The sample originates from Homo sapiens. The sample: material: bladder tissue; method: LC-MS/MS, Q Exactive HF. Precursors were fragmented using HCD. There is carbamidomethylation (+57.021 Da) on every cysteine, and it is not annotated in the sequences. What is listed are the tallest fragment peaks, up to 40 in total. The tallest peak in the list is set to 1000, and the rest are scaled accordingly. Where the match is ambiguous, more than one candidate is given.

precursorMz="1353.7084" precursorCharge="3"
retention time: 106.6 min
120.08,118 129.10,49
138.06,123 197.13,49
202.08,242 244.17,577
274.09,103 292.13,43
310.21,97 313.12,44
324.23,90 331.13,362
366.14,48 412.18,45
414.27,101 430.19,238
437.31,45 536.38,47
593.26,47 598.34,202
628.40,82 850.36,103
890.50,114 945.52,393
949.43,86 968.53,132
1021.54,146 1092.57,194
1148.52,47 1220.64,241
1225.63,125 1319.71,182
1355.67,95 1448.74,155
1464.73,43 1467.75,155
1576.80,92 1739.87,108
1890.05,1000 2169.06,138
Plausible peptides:
1) SQILQNKKHKNSQLDKNSEVYQEVQAMFDTLGIPK | fairly high
Matched intensity: 47% | Bond coverage: 12 of 34 | Protein match: Protein FAM98B (FAM98B, Q52LJ0) | Organism: Homo sapiens | Stretches of unproven order: S1-K16, N17-V20, F28-D29, T30-L31, G32-I33, P34-K35
Labelled peaks:
120.08,118(imm F) 129.10,49(y1-18)
138.06,123(unassigned) 197.13,49(unassigned)
202.08,242(unassigned) 244.17,577(y2)
274.09,103(unassigned) 292.13,43(unassigned)
310.21,97(unassigned) 313.12,44(int NSE-18)
324.23,90(unassigned) 331.13,362(int NSE)
366.14,48(unassigned) 412.18,45(unassigned)
414.27,101(y4) 430.19,238(int NSEV)
437.31,45(unassigned) 536.38,47(unassigned)
593.26,47(unassigned) 598.34,202(unassigned)
628.40,82(y6) 850.36,103(unassigned)
890.50,114(y8) 945.52,393(unassigned)
949.43,86(unassigned) 968.53,132(unassigned)
1021.54,146(y9) 1092.57,194(y10)
1148.52,47(unassigned) 1220.64,241(y11)
1225.63,125(unassigned) 1319.71,182(y12)
1355.67,95(unassigned) 1448.74,155(y13)
1464.73,43(unassigned) 1467.75,155(unassigned)
1576.80,92(y14) 1739.87,108(y15)
1890.05,1000(unassigned) 2169.06,138(y19)